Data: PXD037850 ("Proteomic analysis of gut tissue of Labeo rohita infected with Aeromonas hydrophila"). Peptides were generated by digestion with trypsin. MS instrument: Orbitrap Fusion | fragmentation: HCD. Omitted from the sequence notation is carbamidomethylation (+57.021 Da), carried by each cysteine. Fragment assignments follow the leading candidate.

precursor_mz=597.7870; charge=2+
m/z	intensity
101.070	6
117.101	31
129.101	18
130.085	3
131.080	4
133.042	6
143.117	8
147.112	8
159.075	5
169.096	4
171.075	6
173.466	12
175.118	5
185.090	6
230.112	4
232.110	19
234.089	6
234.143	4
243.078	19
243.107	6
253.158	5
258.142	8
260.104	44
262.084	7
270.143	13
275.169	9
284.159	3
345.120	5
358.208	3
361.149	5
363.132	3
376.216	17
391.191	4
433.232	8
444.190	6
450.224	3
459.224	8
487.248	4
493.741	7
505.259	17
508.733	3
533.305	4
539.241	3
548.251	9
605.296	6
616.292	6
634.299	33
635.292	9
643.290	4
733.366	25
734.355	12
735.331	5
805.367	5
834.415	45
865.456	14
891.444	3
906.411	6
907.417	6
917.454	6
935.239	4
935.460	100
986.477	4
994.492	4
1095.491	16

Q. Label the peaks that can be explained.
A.
y1: 147.11
y2: 275.17
y3: 376.22
y4: 505.26
y5: 634.30
y6: 733.37
y7: 834.42
y8: 935.46
y9: 1095.49
y9^2: 548.25
b2: 260.10
b3: 361.15
y1-18: 129.10
y1-17: 130.09
y2-17: 258.14
y3-18: 358.21
y4-18: 487.25
y5-18: 616.29
y8-18: 917.45
y8-18^2: 459.22
y9-18^2: 539.24
b4-18: 444.19
a2: 232.11
TQ internal: 230.11
CT-28 internal: 234.09
CT internal: 262.08
CTT-18 internal: 345.12
CTT internal: 363.13
imm Q: 101.07
imm C(cam): 133.04

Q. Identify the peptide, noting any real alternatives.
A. VCTTVEETQK - firm

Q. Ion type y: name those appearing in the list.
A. y1, y2, y3, y4, y5, y6, y7, y8 and y9.

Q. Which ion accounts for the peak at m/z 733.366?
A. Ion: y6. m/z: 733.366. Corresponds to the last 6 residues (VEETQK), charge 1+.

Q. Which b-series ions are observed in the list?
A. b2 and b3.

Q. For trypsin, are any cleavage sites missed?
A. Missed sites: 0.